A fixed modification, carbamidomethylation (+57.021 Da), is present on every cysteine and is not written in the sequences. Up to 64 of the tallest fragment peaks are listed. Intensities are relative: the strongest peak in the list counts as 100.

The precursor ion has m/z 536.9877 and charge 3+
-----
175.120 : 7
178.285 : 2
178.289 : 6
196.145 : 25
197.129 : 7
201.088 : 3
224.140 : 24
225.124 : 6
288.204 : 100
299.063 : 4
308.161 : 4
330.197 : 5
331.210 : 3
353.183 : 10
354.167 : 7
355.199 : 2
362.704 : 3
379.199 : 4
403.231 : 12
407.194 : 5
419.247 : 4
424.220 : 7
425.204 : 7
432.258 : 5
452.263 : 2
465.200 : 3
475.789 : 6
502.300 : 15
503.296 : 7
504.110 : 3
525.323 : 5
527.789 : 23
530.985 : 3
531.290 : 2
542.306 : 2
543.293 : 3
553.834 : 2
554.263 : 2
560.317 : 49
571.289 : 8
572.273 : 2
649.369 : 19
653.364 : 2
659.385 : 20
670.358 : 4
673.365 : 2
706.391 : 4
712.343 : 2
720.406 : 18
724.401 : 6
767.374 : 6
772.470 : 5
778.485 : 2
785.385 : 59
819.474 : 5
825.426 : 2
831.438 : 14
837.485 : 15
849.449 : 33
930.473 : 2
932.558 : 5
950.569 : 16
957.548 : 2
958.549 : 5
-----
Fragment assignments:
y1 +R: 175.120
y3 +VG: 331.210
y4 +T: 432.258
y5 +A: 503.296
y6 +G: 560.317
y7 +V: 659.385
y7++: 330.197
y8 +L: 772.470
b8: 653.364
b9 +A: 724.401
b10 +L: 837.485
b11 +L: 950.569
y6-H2O: 542.306
y6-NH3: 543.293
b9-H2O: 706.391
b10-H2O: 819.474
b11-H2O: 932.558
precursor-H2O+++: 530.985
Candidate peptides:
1. TAGPGLVGALLVGATVGR [very strong]
Mods: none; Calculated monoisotopic mass: 1607.9359 Da; Precursor error: +3.3 ppm; Matched intensity: 25%; Protein match: tRNA N6-adenosine threonylcarbamoyltransferase (tsaD, Q8XBK3); Protein positions: 79-96; Observed mass: 1607.941 Da

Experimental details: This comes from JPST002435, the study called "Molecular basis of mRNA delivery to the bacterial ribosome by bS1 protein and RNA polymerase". Species sampled: Escherichia coli. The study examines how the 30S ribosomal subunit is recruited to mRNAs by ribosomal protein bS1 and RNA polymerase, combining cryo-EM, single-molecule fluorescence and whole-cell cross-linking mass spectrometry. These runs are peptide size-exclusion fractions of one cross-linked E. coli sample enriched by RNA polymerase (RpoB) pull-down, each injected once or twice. Conditions of this sample: fraction: peptide SEC fraction 9. Digest: trypsin. Acquisition details: instrument Orbitrap Fusion Lumos, fragmentation HCD.